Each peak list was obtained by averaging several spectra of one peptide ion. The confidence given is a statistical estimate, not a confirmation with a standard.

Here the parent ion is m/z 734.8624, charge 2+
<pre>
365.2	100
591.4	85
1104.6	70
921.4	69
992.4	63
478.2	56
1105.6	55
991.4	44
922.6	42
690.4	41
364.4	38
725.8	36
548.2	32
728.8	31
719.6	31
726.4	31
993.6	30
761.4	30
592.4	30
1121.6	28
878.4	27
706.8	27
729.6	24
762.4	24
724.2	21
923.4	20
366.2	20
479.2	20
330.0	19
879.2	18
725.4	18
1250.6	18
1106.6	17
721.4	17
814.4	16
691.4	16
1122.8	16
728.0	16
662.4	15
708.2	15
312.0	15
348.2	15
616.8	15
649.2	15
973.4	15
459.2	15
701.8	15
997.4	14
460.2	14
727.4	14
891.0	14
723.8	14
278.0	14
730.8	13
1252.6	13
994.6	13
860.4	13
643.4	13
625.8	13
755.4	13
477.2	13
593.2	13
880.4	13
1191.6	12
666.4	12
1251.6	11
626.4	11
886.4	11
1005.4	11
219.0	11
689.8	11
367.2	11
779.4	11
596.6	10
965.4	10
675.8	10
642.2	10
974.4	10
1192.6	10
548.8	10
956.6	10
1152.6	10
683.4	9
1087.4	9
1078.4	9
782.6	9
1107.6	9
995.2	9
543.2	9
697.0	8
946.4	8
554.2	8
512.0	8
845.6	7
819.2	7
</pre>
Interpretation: FAEEAC(+57.02)AVLLSMK
How sure: 99%
Monoisotopic mass: 1467.7102 Da
Matched intensity: 55%
Cleavages seen: 10 of 12
Residues whose order the peaks leave open: F1-A2, M12-K13
Marked peaks:
365.2	y3
591.4	y5
1104.6	b10
921.4	y8
992.4	y9
478.2	y4
1105.6	b10 M+1
991.4	b9
922.6	y8 M+1
690.4	y6
725.8	p-H2O++
548.2	b5
993.6	y9 M+1
761.4	y7
592.4	y5 M+1
1121.6	y10
878.4	b8
366.2	y3 M+1
479.2	y4 M+1
1250.6	y11
691.4	y6 M+1
708.2	b6
348.2	b3
973.4	b9-H2O
459.2	b4-H2O
278.0	y2
860.4	b8-H2O
625.8	y11++
477.2	b4
1191.6	b11
1251.6	y11 M+1
219.0	b2
974.4	b9-H2O M+1
1192.6	b11 M+1

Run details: Biological source: Danio rerio. The experiment used CID for fragmentation. Fragments were measured at unit resolution, so match them within 0.5 m/z.